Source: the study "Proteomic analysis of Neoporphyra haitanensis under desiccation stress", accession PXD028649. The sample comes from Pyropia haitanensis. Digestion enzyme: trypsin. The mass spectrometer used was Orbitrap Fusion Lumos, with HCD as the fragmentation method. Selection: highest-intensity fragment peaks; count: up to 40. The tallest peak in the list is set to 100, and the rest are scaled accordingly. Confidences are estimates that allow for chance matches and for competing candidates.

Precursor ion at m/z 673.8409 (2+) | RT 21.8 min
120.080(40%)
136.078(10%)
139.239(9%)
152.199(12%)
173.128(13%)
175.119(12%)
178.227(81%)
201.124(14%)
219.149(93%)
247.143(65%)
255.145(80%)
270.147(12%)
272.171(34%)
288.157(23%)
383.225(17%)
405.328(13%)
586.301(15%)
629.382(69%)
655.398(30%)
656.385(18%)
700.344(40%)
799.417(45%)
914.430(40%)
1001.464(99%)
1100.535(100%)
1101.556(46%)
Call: FVVSDVNGEQPR - 0.99
Molecular formula: C58H91N17O20
Calculated mass: 1345.6626 Da
Error: +3.4 ppm
Cleavages seen: 8 of 11
Annotation: {"120.080": "imm(F)", "175.119": "y1", "219.149": "a2", "247.143": "b2", "255.145": "y2-NH3", "272.171": "y2", "586.301": "y5", "700.344": "y6", "799.417": "y7", "914.430": "y8", "1001.464": "y9", "1100.535": "y10"}